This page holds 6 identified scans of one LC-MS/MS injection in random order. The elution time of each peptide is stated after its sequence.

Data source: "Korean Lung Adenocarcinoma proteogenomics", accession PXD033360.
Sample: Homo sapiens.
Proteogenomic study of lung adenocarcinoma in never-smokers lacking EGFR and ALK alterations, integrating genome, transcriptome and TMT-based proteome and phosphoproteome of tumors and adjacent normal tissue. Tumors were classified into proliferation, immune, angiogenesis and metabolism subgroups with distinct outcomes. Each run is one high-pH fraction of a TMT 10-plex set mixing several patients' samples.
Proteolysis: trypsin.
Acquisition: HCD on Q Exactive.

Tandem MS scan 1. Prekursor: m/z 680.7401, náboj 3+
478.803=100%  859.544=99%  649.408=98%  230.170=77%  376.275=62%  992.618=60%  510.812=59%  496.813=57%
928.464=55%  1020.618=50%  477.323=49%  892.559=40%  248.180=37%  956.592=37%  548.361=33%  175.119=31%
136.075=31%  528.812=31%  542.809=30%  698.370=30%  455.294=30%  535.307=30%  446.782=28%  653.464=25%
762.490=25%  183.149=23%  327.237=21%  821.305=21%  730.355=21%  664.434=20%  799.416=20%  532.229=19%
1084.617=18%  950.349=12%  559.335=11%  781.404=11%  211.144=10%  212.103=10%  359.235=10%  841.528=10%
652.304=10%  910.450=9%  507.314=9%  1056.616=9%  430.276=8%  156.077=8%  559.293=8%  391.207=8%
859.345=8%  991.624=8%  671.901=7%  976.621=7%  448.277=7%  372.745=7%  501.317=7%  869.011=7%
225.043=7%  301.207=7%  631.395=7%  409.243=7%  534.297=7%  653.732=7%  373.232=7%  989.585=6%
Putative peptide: [TMT6plex]-RM[Oxidation]VIPNQPPLTATK[TMT6plex]
Assignment confidence: near certain
Not ruled out: none
Peaks accounted for:
478.803=100% [y7++]  859.544=99% [y6+]  649.408=98% [y4+]  230.170=77% [whole tag]  376.275=62% [y1+]  992.618=60% [?]  510.812=59% [?]  496.813=57% [?]
928.464=55% [?]  1020.618=50% [b7-CH4SO+]  477.323=49% [y2+]  892.559=40% [b6-CH4SO+]  248.180=37% [?]  956.592=37% [y7+]  548.361=33% [y3+]  175.119=31% [?]
136.075=31% [?]  528.812=31% [?]  542.809=30% [b7++]  698.370=30% [?]  455.294=30% [?]  535.307=30% [?]  446.782=28% [?]  653.464=25% [?]
762.490=25% [y5+]  183.149=23% [?]  327.237=21% [?]  821.305=21% [?]  730.355=21% [?]  664.434=20% [?]  799.416=20% [?]  532.229=19% [?]
1084.617=18% [b7+]  950.349=12% [?]  559.335=11% [?]  781.404=11% [?]  211.144=10% [?]  212.103=10% [?]  359.235=10% [?]  841.528=10% [y6-H2O+]
652.304=10% [?]  910.450=9% [?]  507.314=9% [?]  1056.616=9% [a7+]  430.276=8% [y6++]  156.077=8% [?]  559.293=8% [?]  391.207=8% [?]
859.345=8% [?]  991.624=8% [?]  671.901=7% [?]  976.621=7% [?]  448.277=7% [?]  372.745=7% [y5-H2O++]  501.317=7% [?]  869.011=7% [?]
225.043=7% [?]  301.207=7% [?]  631.395=7% [y4-H2O+]  409.243=7% [int. PPLT]  534.297=7% [b7-NH3++]  653.732=7% [?]  373.232=7% [b4++]  989.585=6% [?]
Retention time: 118.0 min

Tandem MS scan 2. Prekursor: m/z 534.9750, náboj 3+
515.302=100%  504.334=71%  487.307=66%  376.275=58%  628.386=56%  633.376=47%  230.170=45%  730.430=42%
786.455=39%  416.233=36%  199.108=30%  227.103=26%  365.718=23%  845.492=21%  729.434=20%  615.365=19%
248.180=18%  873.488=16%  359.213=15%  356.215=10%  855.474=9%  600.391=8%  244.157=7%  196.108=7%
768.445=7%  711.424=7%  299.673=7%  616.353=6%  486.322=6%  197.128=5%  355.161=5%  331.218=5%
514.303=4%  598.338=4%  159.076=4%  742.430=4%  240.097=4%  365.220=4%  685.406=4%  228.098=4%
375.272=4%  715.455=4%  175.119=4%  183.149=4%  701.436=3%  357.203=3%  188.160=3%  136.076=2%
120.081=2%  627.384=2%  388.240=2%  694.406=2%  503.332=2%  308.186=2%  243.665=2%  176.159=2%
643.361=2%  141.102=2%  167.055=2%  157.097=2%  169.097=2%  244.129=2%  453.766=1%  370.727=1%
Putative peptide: [TMT6plex]-EGVLTGSPEQK[TMT6plex]
Assignment confidence: near certain
Not ruled out: none
Peaks accounted for:
515.302=100% [b3+]  504.334=71% [y2+]  487.307=66% [a3+]  376.275=58% [y1+]  628.386=56% [b4+]  633.376=47% [y3+]  230.170=45% [whole tag]  730.430=42% [y4+]
786.455=39% [b6+]  416.233=36% [b2+]  199.108=30% [int. PE-CO]  227.103=26% [int. PE]  365.718=23% [y4++]  845.492=21% [a7+]  729.434=20% [b5+]  615.365=19% [y3-H2O+]
248.180=18% [?]  873.488=16% [b7+]  359.213=15% [b1+]  356.215=10% [?]  855.474=9% [b7-H2O+]  600.391=8% [a4+]  244.157=7% [y2-NH3++]  196.108=7% [?]
768.445=7% [b6-H2O+]  711.424=7% [b5-H2O+]  299.673=7% [?]  616.353=6% [y3-NH3+]  486.322=6% [y2-H2O+]  197.128=5% [?]  355.161=5% [int. PEQ]  331.218=5% [a1+]
514.303=4% [?]  598.338=4% [?]  159.076=4% [int. TG]  742.430=4% [?]  240.097=4% [?]  365.220=4% [?]  685.406=4% [?]  228.098=4% [?]
375.272=4% [?]  715.455=4% [?]  175.119=4% [?]  183.149=4% [?]  701.436=3% [a5+]  357.203=3% [y4-NH3++]  188.160=3% [?]  136.076=2% [?]
120.081=2% [?]  627.384=2% [?]  388.240=2% [a2+]  694.406=2% [?]  503.332=2% [?]  308.186=2% [y3-H2O++]  243.665=2% [?]  176.159=2% [?]
643.361=2% [?]  141.102=2% [?]  167.055=2% [?]  157.097=2% [int. GV]  169.097=2% [?]  244.129=2% [?]  453.766=1% [?]  370.727=1% [?]
Retention time: 116.3 min

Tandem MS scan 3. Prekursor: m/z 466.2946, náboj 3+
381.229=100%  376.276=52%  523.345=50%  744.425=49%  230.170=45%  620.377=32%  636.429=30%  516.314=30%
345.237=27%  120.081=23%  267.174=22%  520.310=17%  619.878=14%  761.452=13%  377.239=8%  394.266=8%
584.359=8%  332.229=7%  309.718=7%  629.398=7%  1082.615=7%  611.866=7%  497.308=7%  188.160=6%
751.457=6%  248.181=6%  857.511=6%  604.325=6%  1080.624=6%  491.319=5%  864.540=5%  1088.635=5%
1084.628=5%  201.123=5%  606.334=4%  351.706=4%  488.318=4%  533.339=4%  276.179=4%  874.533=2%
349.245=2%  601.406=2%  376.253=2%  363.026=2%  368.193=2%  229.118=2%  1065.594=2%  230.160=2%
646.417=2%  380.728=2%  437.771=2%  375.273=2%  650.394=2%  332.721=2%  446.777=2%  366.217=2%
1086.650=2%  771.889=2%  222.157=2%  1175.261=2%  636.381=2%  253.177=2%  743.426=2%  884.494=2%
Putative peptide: [TMT6plex]-FRLDIFK[TMT6plex]
Assignment confidence: near certain
Not ruled out: none
Peaks accounted for:
381.229=100% [b4++]  376.276=52% [y1+]  523.345=50% [y2+]  744.425=49% [b4-NH3+]  230.170=45% [whole tag]  620.377=32% [?]  636.429=30% [y3+]  516.314=30% [b2-NH3+]
345.237=27% [?]  120.081=23% [F immonium]  267.174=22% [b2++]  520.310=17% [?]  619.878=14% [?]  761.452=13% [b4+]  377.239=8% [b1+]  394.266=8% [?]
584.359=8% [?]  332.229=7% [?]  309.718=7% [?]  629.398=7% [b3-NH3+]  1082.615=7% [?]  611.866=7% [?]  497.308=7% [?]  188.160=6% [?]
751.457=6% [y4+]  248.181=6% [?]  857.511=6% [b5-NH3+]  604.325=6% [?]  1080.624=6% [?]  491.319=5% [?]  864.540=5% [y5+]  1088.635=5% [?]
1084.628=5% [?]  201.123=5% [int. LD-CO]  606.334=4% [?]  351.706=4% [?]  488.318=4% [?]  533.339=4% [b2+]  276.179=4% [?]  874.533=2% [b5+]
349.245=2% [a1+]  601.406=2% [?]  376.253=2% [?]  363.026=2% [?]  368.193=2% [?]  229.118=2% [int. LD]  1065.594=2% [?]  230.160=2% [?]
646.417=2% [?]  380.728=2% [?]  437.771=2% [b5++]  375.273=2% [?]  650.394=2% [?]  332.721=2% [?]  446.777=2% [?]  366.217=2% [?]
1086.650=2% [?]  771.889=2% [?]  222.157=2% [?]  1175.261=2% [?]  636.381=2% [?]  253.177=2% [?]  743.426=2% [?]  884.494=2% [?]
Retention time: 157.8 min

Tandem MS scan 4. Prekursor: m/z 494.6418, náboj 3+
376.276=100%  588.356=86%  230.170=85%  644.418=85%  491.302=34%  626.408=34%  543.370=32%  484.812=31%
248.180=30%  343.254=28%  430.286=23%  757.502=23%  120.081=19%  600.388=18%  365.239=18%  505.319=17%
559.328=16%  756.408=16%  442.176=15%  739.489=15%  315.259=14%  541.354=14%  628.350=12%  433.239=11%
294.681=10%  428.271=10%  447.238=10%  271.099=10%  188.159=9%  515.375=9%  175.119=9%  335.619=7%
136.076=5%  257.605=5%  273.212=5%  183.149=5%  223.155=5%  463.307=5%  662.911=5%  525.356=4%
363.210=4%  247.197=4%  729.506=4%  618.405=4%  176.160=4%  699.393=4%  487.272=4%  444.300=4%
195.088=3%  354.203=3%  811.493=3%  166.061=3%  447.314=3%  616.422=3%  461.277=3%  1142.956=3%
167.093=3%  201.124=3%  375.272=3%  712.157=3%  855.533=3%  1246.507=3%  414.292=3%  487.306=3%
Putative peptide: [TMT6plex]-LSLTLHPDK[TMT6plex]
Assignment confidence: near certain
Not ruled out: none
Peaks accounted for:
376.276=100% [y1+]  588.356=86% [y3+]  230.170=85% [whole tag]  644.418=85% [b4+]  491.302=34% [y2+]  626.408=34% [b4-H2O+]  543.370=32% [b3+]  484.812=31% [?]
248.180=30% [?]  343.254=28% [b1+]  430.286=23% [b2+]  757.502=23% [b5+]  120.081=19% [?]  600.388=18% [?]  365.239=18% [?]  505.319=17% [?]
559.328=16% [?]  756.408=16% [?]  442.176=15% [?]  739.489=15% [b5-H2O+]  315.259=14% [a1+]  541.354=14% [?]  628.350=12% [?]  433.239=11% [?]
294.681=10% [y3++]  428.271=10% [?]  447.238=10% [?]  271.099=10% [?]  188.159=9% [?]  515.375=9% [a3+]  175.119=9% [?]  335.619=7% [?]
136.076=5% [?]  257.605=5% [?]  273.212=5% [?]  183.149=5% [?]  223.155=5% [?]  463.307=5% [?]  662.911=5% [?]  525.356=4% [b3-H2O+]
363.210=4% [y4++]  247.197=4% [?]  729.506=4% [a5+]  618.405=4% [?]  176.160=4% [?]  699.393=4% [?]  487.272=4% [?]  444.300=4% [?]
195.088=3% [?]  354.203=3% [y4-H2O++]  811.493=3% [?]  166.061=3% [?]  447.314=3% [?]  616.422=3% [a4+]  461.277=3% [?]  1142.956=3% [?]
167.093=3% [?]  201.124=3% [int. SL]  375.272=3% [?]  712.157=3% [?]  855.533=3% [?]  1246.507=3% [?]  414.292=3% [?]  487.306=3% [b7-H2O++]
Retention time: 132.2 min

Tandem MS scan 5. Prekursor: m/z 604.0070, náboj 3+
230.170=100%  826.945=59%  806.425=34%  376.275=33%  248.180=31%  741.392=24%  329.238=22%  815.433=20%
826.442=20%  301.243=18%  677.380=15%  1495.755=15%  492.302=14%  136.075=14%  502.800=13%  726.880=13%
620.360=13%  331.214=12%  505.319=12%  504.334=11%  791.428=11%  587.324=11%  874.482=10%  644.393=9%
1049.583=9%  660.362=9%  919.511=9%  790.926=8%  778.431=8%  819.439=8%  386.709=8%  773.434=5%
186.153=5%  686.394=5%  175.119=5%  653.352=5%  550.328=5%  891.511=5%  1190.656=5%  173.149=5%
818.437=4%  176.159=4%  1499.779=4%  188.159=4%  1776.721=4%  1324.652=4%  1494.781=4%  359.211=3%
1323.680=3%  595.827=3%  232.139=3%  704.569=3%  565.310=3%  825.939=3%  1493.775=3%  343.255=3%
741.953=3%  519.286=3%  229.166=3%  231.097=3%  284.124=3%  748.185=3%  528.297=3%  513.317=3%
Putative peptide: [TMT6plex]-VYQGEITEREK[TMT6plex]
Assignment confidence: near certain
Not ruled out: none
Peaks accounted for:
230.170=100% [whole tag]  826.945=59% [?]  806.425=34% [b5+]  376.275=33% [y1+]  248.180=31% [?]  741.392=24% [y10++]  329.238=22% [b1+]  815.433=20% [?]
826.442=20% [?]  301.243=18% [a1+]  677.380=15% [b4+]  1495.755=15% [?]  492.302=14% [b2+]  136.075=14% [Y immonium]  502.800=13% [y6++]  726.880=13% [?]
620.360=13% [b3+]  331.214=12% [y3++]  505.319=12% [y2+]  504.334=11% [?]  791.428=11% [?]  587.324=11% [y8-NH3++]  874.482=10% [y5-NH3+]  644.393=9% [y3-NH3+]
1049.583=9% [?]  660.362=9% [b4-NH3+]  919.511=9% [b6+]  790.926=8% [?]  778.431=8% [a5+]  819.439=8% [?]  386.709=8% [?]  773.434=5% [y4-NH3+]
186.153=5% [?]  686.394=5% [?]  175.119=5% [?]  653.352=5% [b9++]  550.328=5% [?]  891.511=5% [y5+]  1190.656=5% [y8+]  173.149=5% [?]
818.437=4% [?]  176.159=4% [?]  1499.779=4% [?]  188.159=4% [?]  1776.721=4% [?]  1324.652=4% [?]  1494.781=4% [?]  359.211=3% [?]
1323.680=3% [?]  595.827=3% [y8++]  232.139=3% [?]  704.569=3% [?]  565.310=3% [?]  825.939=3% [?]  1493.775=3% [?]  343.255=3% [?]
741.953=3% [?]  519.286=3% [?]  229.166=3% [?]  231.097=3% [int. TE]  284.124=3% [?]  748.185=3% [?]  528.297=3% [?]  513.317=3% [?]
Retention time: 105.5 min

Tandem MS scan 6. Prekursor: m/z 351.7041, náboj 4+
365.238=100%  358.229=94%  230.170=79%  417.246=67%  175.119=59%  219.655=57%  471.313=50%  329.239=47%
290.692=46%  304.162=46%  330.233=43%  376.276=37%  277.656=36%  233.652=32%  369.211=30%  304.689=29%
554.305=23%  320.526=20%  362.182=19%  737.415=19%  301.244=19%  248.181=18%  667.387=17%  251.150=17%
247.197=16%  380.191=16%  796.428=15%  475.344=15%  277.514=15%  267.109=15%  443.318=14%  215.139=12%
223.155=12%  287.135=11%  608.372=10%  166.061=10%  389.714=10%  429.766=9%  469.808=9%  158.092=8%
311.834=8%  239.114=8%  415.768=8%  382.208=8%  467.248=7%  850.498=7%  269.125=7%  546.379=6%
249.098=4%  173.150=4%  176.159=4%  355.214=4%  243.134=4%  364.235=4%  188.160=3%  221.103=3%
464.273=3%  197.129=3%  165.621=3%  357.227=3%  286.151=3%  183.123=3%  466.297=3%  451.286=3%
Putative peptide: [TMT6plex]-QLHELHLER
Assignment confidence: near certain
Not ruled out: none
Peaks accounted for:
365.238=100% [?]  358.229=94% [b1+]  230.170=79% [whole tag]  417.246=67% [y3+]  175.119=59% [y1+]  219.655=57% [?]  471.313=50% [b2+]  329.239=47% [?]
290.692=46% [?]  304.162=46% [y2+]  330.233=43% [a1+]  376.276=37% [?]  277.656=36% [y4++]  233.652=32% [?]  369.211=30% [b4++]  304.689=29% [b3++]
554.305=23% [y4+]  320.526=20% [?]  362.182=19% [int. LHE-H2O]  737.415=19% [b4+]  301.244=19% [?]  248.181=18% [?]  667.387=17% [y5+]  251.150=17% [int. LH]
247.197=16% [?]  380.191=16% [int. LHE]  796.428=15% [y6+]  475.344=15% [?]  277.514=15% [?]  267.109=15% [int. HE]  443.318=14% [a2+]  215.139=12% [int. EL-CO]
223.155=12% [int. LH-CO]  287.135=11% [y2-NH3+]  608.372=10% [b3+]  166.061=10% [?]  389.714=10% [y6-H2O++]  429.766=9% [?]  469.808=9% [?]  158.092=8% [y1-NH3+]
311.834=8% [y7+++]  239.114=8% [int. HE-CO]  415.768=8% [?]  382.208=8% [?]  467.248=7% [y7++]  850.498=7% [b5+]  269.125=7% [?]  546.379=6% [?]
249.098=4% [int. HE-H2O]  173.150=4% [?]  176.159=4% [?]  355.214=4% [?]  243.134=4% [int. EL]  364.235=4% [int. LHL]  188.160=3% [?]  221.103=3% [?]
464.273=3% [?]  197.129=3% [?]  165.621=3% [?]  357.227=3% [?]  286.151=3% [y2-H2O+]  183.123=3% [?]  466.297=3% [?]  451.286=3% [?]
Retention time: 95.1 min